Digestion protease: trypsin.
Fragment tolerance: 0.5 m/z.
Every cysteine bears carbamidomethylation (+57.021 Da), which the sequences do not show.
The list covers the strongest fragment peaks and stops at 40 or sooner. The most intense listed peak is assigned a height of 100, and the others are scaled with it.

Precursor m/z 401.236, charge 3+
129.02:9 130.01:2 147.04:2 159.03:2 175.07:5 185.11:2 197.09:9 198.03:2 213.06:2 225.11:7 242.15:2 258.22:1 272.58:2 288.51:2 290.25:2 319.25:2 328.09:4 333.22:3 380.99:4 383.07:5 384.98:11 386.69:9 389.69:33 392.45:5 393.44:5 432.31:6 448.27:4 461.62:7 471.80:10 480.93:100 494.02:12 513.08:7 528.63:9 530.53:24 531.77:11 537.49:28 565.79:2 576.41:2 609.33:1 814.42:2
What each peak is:
480.93: y8^2
537.49: y9^2
471.80: y8-H2O^2
129.02: y1-H2O
528.63: b9^2 or y9-H2O^2
432.31: y7^2
448.27: y4
576.41: y5
319.25: y3
147.04: y1
242.15: b2
Shortlist: {"KIPTWKETAK": "99%"}
Mods: none | Elemental formula: C56H92N14O15 | Monoisotopic mass: 1200.6867 Da | Intensity explained: 49% | Bonds covered: 7 of 9 | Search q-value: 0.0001